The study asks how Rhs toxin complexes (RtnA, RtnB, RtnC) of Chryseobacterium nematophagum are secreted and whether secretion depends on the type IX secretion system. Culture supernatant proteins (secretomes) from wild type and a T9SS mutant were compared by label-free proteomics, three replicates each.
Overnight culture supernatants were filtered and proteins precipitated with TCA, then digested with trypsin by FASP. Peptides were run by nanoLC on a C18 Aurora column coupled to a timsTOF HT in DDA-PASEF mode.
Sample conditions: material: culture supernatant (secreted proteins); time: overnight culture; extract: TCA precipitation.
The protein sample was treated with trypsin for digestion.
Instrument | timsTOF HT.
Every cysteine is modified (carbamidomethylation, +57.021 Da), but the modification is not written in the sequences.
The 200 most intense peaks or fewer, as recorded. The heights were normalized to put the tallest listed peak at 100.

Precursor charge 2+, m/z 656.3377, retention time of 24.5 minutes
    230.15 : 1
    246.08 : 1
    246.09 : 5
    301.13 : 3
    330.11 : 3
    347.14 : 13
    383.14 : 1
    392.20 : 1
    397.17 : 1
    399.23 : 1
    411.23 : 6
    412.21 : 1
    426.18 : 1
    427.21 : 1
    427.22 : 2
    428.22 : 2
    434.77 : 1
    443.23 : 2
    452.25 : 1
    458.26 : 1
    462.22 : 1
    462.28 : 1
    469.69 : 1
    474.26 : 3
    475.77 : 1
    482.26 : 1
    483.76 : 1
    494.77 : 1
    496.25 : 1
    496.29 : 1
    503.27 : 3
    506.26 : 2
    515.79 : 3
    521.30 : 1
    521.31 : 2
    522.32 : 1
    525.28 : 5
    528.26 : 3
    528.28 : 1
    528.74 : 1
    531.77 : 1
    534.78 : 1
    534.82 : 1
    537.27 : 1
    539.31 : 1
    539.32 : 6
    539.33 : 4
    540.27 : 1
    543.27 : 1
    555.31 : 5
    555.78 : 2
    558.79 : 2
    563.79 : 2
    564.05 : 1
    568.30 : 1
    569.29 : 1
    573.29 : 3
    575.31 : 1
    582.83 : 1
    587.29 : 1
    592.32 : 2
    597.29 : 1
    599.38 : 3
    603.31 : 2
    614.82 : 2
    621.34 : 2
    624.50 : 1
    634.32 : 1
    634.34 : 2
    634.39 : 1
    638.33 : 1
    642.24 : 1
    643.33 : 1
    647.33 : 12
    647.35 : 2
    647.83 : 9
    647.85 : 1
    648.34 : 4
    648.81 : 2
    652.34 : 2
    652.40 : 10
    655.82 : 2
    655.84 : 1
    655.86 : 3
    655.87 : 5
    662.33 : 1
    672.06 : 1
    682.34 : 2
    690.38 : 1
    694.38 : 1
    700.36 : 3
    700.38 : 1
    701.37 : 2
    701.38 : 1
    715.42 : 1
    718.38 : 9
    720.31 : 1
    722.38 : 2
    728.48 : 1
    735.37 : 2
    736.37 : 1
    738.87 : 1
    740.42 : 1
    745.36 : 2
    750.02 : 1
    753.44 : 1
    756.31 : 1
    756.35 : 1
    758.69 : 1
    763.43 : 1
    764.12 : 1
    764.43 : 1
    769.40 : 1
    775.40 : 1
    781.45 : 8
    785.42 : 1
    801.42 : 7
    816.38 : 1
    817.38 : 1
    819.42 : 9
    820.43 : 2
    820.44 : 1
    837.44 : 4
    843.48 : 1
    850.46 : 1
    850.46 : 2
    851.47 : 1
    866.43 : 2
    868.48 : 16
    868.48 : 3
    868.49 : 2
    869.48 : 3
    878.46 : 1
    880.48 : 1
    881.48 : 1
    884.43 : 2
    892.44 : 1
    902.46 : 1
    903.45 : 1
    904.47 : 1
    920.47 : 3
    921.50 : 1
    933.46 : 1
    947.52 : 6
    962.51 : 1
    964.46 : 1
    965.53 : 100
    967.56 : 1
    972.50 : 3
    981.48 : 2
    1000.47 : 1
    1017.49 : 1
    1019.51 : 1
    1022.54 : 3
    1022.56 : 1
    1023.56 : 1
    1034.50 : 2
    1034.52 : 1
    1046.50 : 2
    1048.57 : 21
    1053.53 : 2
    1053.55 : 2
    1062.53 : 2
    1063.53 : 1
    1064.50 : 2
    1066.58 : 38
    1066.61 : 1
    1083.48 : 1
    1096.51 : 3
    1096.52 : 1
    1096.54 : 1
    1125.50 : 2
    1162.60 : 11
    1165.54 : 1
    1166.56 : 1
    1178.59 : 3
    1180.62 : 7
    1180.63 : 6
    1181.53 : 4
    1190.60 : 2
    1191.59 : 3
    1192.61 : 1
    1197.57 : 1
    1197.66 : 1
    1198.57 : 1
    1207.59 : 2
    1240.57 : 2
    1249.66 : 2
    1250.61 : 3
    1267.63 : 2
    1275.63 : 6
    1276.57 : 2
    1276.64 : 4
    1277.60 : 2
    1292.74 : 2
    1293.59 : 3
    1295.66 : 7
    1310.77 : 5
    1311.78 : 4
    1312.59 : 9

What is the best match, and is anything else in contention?
- MNTPSELKYTK (0.99)

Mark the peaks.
[(230.15, "y2-H2O"), (246.09, "b2"), (330.11, "b3-NH3"), (347.14, "b3"), (411.23, "y3"), (426.18, "b4-H2O"), (458.26, "int(SELK)"), (474.26, "y8-H2O²⁺"), (521.31, "y4-H2O"), (525.28, "y9-NH3²⁺"), (539.32, "y4"), (555.31, "int(PSELK)"), (634.39, "y5-H2O"), (647.33, "precursor-H2O²⁺"), (647.83, "precursor-H2O²⁺ iso1"), (648.34, "precursor-H2O²⁺ iso2"), (652.40, "y5"), (718.38, "int(PSELKY)"), (763.43, "y6-H2O"), (764.43, "y6-H2O iso1"), (781.45, "y6"), (850.46, "y7-H2O"), (851.47, "y7-H2O iso1"), (868.48, "y7"), (869.48, "y7 iso1"), (947.52, "y8-H2O"), (965.53, "y8"), (1046.50, "b9-H2O"), (1048.57, "y9-H2O"), (1066.58, "y9"), (1162.60, "y10-H2O"), (1180.62, "y10")]

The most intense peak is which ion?
The ion at m/z 965.53 is y8, corresponding to the last 8 residues (PSELKYTK), charge 1+.

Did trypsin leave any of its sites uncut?
The number of missed sites is 1: after K8.

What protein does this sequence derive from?
Glycine cleavage system H protein (gcvH, A0A3M7TC47), residues 1 to 11.

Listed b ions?
b2 and b3.